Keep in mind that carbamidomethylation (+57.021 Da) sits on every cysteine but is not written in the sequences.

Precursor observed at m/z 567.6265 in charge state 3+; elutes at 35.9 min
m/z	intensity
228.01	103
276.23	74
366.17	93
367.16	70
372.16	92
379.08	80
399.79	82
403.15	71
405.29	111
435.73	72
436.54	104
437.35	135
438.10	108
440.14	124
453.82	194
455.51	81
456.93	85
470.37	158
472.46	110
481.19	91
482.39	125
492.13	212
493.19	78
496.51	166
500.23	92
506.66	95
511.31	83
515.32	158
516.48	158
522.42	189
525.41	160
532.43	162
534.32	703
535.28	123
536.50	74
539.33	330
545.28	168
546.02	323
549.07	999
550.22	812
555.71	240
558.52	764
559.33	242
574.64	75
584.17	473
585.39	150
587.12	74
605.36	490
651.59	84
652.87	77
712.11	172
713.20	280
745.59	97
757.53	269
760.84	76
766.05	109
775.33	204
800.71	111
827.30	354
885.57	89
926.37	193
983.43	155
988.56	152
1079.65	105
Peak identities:
m/z 276.23: y2 +TR
m/z 534.32: y4 +EE
m/z 605.36: y5 +A
m/z 775.33: y7 +GL
m/z 558.52: y10²⁺ +EIV
m/z 228.01: b2 +VQ
m/z 827.30: b7
m/z 926.37: b8 +V
m/z 983.43: b9 +G
m/z 492.13: b9²⁺
m/z 549.07: b10²⁺ +L
m/z 584.17: b11²⁺ +A
m/z 713.20: b13²⁺ +EE
m/z 587.12: y5-H2O
m/z 405.29: y3 or b7-H2O²⁺
m/z 535.28: y4 M+1
Candidate: VQEEVEIVGLAEETR, 0.99
PTMs: none
Formula: C72H121N19O28
Precursor error: -3.0 ppm
Matched intensity: 43%
Backbone bonds with an ion: 8 of 14
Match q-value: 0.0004
From protein: Elongation factor Tu (tuf, A0A136WDQ3)
Organism: Anaerotignum neopropionicum
Stretches of unproven order: V1-Q2, E3-V5, E6-I7, T14-R15

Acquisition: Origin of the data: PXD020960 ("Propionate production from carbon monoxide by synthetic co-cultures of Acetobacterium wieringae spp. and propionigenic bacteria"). The study covers Acetobacterium wieringae and Anaerotignum neopropionicum DSM 3847. The sample: strain: Acetobacterium wieringae strain JM + Anaerotignum neopropionicum DSM 3847; material: cell pellet; treatment: carbon monoxide with 20 mM acetate; medium: basal medium with 1 mM formate, 0.1 g/L yeast extract, 20 mM acetate, CO/N2/CO2 (50:30:20) headspace; time: day 15; extract: SDS lysate, in-gel trypsin digest; fraction: gel slice 2. Peptides were produced with trypsin as the protease. How were the spectra acquired? On LTQ Orbitrap, using CID. Fragment tolerance: 0.5 m/z.